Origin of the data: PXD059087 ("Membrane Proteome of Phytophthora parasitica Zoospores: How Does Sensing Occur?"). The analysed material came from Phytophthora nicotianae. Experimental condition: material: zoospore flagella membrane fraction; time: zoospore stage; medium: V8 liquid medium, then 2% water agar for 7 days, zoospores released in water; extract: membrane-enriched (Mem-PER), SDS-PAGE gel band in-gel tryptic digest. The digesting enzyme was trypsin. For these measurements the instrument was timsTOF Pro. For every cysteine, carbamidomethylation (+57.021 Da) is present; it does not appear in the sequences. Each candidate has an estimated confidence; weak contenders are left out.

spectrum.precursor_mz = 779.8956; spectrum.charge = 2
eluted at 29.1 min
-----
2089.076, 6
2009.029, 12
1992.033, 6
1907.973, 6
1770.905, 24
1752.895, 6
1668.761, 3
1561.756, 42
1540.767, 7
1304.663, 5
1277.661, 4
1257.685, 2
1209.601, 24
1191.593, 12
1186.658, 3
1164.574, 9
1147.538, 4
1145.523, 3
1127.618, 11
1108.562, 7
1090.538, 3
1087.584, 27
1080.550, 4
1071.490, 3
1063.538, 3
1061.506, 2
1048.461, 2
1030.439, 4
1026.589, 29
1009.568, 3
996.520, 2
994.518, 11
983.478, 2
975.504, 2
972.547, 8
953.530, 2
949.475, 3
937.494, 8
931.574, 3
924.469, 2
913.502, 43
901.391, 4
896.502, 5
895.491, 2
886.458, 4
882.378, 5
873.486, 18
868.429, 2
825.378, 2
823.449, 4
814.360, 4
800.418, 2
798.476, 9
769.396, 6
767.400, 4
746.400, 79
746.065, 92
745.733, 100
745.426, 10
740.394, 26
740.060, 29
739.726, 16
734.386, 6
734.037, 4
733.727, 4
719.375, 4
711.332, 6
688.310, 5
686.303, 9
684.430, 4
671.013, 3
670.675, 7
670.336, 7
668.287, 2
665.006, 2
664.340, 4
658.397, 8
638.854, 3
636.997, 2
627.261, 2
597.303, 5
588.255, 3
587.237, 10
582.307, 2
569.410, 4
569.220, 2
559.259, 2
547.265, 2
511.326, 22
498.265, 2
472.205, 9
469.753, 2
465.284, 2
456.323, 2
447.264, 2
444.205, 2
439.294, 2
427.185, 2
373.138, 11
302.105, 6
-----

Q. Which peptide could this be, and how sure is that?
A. DADAVDVQSFPPVAK, probability 99%

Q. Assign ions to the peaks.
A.
| m/z | ion |
|---|---|
| 511.326 | y(5) |
| 658.397 | y(6) |
| 745.426 | y(7) |
| 873.486 | y(8) |
| 972.547 | y(9) |
| 1087.584 | y(10) |
| 1186.658 | y(11) |
| 1257.685 | y(12) |
| 373.138 | b(4) |
| 472.205 | b(5) |
| 587.237 | b(6) |
| 686.303 | b(7) |
| 814.360 | b(8) |
| 901.391 | b(9) |
| 1048.461 | b(10) |
| 1145.523 | b(11) |
| 569.220 | b(6)-H2O |
| 668.287 | b(7)-H2O |
| 1030.439 | b(10)-H2O |

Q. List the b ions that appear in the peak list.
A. b4, b5, b6, b7, b8, b9, b10 and b11.

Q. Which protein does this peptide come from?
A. Calcium-transporting ATPase (AM587_10007130, A0A0W8DZR8), residues 1020 to 1034 (shared; other genes: 3).

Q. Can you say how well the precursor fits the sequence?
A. We calculate m/z 779.8910, so the error is +5.9 ppm.

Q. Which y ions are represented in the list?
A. y5, y6, y7, y8, y9, y10, y11 and y12.